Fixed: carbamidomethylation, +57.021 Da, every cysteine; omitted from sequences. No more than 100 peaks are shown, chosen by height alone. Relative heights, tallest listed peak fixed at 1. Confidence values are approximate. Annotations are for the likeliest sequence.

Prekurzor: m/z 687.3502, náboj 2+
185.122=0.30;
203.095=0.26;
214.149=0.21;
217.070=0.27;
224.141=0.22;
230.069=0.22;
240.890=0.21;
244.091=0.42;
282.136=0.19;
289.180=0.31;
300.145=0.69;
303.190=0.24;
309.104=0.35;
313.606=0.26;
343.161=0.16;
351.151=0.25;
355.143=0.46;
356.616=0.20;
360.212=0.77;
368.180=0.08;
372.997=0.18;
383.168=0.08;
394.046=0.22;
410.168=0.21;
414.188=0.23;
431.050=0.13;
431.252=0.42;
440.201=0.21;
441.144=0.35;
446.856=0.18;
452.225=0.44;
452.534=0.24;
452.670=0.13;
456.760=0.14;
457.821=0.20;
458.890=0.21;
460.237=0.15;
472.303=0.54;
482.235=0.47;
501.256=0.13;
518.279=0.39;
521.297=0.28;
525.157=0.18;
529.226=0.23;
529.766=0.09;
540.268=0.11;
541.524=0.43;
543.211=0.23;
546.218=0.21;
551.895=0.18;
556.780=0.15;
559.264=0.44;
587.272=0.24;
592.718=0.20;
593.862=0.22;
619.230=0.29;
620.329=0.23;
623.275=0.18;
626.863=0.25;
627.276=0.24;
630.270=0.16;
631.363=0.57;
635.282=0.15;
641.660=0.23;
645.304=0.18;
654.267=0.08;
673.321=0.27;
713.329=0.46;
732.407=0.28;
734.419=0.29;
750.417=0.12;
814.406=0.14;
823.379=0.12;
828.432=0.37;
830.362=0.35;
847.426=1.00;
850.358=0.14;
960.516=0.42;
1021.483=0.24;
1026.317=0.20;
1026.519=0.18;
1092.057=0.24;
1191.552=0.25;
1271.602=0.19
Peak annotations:
185.122  b2
282.136  b3-H2O
289.180  y3
300.145  b3
360.212  y4
414.188  b4
431.252  y5
501.256  y6-NH3
518.279  y6
631.363  y7
732.407  y8
847.426  y9
960.516  y10
Assignment: LADNLDTLSAAAAK [secure]
Chemical formula: C58H100N16O22; Monoisotopic mass: 1372.7198 Da; Explained intensity: 25%; Bonds covered: 10 of 13; Source protein: Apolipoprotein A-I (APOA1, P08250); Protein's organism: Gallus gallus; Precursor neutral mass: 1372.686 Da; Order not shown by the fragments: L1-A2, A12-K14

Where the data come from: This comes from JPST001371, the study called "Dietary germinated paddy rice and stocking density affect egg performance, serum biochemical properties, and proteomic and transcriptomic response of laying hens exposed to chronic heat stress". The sample was taken from Gallus gallus. Sample details: strain: Hy-line Brown; material: serum; heat stress: chronic cyclic 27-35 °C; method: nanoLC-MS/MS Q-TOF positive mode. Cleaved with trypsin.